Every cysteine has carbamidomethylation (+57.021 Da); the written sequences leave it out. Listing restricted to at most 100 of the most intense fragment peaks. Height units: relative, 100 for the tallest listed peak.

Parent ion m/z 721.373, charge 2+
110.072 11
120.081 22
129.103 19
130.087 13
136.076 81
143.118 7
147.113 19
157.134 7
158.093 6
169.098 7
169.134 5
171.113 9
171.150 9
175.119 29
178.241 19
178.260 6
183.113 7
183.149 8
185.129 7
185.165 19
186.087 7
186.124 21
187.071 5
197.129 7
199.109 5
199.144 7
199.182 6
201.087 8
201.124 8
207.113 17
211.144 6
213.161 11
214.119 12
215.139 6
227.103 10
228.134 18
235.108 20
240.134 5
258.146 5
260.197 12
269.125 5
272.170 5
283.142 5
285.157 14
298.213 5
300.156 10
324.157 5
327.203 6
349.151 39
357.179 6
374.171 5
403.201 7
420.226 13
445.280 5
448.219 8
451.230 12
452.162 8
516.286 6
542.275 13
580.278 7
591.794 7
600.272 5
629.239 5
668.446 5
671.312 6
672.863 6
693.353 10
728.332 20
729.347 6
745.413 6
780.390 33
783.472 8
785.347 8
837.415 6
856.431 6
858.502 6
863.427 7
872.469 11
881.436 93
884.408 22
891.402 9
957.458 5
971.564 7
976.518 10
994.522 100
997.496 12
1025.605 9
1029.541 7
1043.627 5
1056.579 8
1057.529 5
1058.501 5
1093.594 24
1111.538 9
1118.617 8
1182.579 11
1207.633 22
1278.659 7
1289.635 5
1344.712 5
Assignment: YANVLTSLEFER [secure, 99%]
Mods: none | Calculated mass: 1440.7249 Da | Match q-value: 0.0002 | Observed mass: 1440.731 Da | Specificity: one end was not made by the enzyme
Fragment annotation:
120.081,imm. F
136.076,imm. Y
158.093,y(1)-NH3
175.119,y(1)
183.113,internal SL-H2O
185.165,internal VL-CO
186.087,internal AN
186.124,internal NV-CO
197.129,internal LT-H2O
201.124,internal SL
207.113,a(2)
213.161,internal VL
214.119,internal NV
215.139,internal LT
235.108,b(2)
285.157,internal ANV
327.203,internal NVL
349.151,b(3)
420.226,a(4)
448.219,b(4)
451.230,y(3)
580.278,y(4)
693.353,y(5)
780.390,y(6)
863.427,y(7)-H2O
881.436,y(7)
976.518,y(8)-H2O
994.522,y(8)
1093.594,y(9)
1207.633,y(10)
1278.659,y(11)

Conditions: The sample under study is from Moorella thermoacetica ATCC 39073. Sample details: strain: ATCC 39073. The digesting enzyme was trypsin. Peptides were fragmented with HCD and the spectra were recorded on Orbitrap Fusion Lumos.